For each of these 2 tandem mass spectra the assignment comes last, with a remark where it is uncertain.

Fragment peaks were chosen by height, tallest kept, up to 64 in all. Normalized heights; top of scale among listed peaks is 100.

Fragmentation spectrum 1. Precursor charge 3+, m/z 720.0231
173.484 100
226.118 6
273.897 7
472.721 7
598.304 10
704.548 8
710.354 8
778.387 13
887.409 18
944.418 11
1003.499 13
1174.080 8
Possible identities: {"GPVGGQGPAGPAGPLGPQGPM(ox)GER picked at isotope +1": "60%"}
Precursor neutral mass: 2157.047 Da (M+1 peak)
Fragment annotation: 226.118 int GPA, 472.721 y9²⁺, 778.387 b10, 887.409 y8, 944.418 y9, 1003.499 b13

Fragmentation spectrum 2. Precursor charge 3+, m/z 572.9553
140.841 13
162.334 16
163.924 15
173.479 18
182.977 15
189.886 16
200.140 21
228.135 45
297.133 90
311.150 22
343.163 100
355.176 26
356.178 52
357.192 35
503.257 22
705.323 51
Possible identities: {"GGDWVPVNNFPVADTK picked at isotope +1": "40%"}
Precursor neutral mass: 1715.844 Da (M+1 peak)
Fragment annotation: 503.257 y9²⁺

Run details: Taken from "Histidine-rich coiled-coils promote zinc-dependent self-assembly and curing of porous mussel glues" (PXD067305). The origin of the sample is Mytilus edulis. Proteolytic enzyme: trypsin. MS instrument: Orbitrap Fusion.